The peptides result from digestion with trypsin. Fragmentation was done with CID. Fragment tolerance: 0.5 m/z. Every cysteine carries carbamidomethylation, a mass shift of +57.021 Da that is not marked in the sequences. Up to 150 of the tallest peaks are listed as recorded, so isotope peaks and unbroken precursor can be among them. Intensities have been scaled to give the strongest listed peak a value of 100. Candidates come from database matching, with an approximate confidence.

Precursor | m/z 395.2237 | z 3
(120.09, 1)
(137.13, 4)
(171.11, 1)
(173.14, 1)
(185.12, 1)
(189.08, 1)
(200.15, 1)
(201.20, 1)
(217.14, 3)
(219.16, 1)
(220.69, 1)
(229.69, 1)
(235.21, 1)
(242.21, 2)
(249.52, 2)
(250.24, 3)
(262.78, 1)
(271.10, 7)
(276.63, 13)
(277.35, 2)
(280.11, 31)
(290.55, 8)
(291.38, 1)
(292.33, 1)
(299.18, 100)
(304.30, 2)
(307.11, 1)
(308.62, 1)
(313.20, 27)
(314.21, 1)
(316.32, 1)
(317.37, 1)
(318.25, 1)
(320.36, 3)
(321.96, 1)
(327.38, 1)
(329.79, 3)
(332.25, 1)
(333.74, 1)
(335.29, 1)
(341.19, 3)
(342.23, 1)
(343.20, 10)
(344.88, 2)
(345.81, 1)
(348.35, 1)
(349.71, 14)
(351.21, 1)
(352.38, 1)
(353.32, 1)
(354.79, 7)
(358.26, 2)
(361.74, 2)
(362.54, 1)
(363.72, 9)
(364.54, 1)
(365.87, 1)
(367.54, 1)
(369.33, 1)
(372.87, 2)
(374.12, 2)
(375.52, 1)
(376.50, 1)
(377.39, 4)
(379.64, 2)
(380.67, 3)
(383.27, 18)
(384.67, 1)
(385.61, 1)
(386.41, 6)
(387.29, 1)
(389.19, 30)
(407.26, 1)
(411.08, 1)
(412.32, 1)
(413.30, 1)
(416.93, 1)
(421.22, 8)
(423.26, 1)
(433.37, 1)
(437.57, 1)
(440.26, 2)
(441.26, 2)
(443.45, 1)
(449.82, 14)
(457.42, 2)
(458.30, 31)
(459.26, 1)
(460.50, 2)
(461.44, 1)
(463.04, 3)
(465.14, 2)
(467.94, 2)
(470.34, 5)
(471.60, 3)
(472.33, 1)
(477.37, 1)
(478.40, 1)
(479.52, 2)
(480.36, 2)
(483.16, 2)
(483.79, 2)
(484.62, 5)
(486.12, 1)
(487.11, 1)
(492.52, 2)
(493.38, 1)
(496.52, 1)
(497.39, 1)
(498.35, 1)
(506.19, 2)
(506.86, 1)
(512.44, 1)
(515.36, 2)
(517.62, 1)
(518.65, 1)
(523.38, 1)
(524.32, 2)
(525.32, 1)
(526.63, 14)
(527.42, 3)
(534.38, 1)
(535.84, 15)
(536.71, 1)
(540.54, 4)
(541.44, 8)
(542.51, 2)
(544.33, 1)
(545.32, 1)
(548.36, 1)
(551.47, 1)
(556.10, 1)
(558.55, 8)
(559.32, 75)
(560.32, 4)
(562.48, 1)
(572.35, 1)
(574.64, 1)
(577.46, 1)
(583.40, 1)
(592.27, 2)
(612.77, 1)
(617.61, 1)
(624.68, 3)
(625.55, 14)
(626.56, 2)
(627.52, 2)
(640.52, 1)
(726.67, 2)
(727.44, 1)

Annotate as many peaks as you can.
y1-18 137.13; y2 242.21; b2 250.24; y5^2 280.11; b5^2 313.20; y6^2 329.79; y3 343.20; b6^2 363.72; p-18^3 389.19; b7^2 421.22; y4 458.30; y4 iso1 459.26; y8^2 467.94; b9^2 515.36; y9^2 535.84; y5 559.32; y5 iso1 560.32; b5 625.55; b5 iso1 626.56

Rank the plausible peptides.
LK[Label:13C(6)15N(2)]EFVTDTSK[Label:13C(6)15N(2)] [secure, 99%]